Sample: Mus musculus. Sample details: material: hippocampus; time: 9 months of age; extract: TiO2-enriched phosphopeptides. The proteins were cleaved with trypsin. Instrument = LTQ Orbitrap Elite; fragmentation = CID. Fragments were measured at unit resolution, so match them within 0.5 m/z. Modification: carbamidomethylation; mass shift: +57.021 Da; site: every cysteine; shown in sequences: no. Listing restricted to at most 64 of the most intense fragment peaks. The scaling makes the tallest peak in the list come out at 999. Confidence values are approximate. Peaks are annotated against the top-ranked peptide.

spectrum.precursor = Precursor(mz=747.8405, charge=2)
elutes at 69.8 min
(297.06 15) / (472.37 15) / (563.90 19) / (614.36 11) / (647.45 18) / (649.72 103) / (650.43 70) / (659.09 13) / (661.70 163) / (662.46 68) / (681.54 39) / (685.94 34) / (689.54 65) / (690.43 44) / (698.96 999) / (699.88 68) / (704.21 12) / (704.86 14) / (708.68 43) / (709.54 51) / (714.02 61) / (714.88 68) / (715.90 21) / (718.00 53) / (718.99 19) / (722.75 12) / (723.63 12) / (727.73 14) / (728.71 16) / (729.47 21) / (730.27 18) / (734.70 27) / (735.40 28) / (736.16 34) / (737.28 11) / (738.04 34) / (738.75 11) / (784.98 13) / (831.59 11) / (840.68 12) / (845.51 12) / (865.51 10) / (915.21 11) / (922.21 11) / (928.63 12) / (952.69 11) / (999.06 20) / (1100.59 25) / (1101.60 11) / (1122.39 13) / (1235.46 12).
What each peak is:
y11-17^2+ 661.70
prec-98^2+ 698.96
y9 1100.59
y9 iso1 1101.60
Best hit: RAS(ph)GQS(ph)FEVILK
Probability: 0.99
Not ruled out: n/a
Molecular formula: C59H101N17O24P2 | Calculated monoisotopic mass: 1493.6681 Da | Intensity explained: 48% | Cleavages seen: 1 of 11 | Source protein: Stathmin-3 (Stmn3, O70166) | Taxon: Mus musculus | Observed mass: 1493.666 Da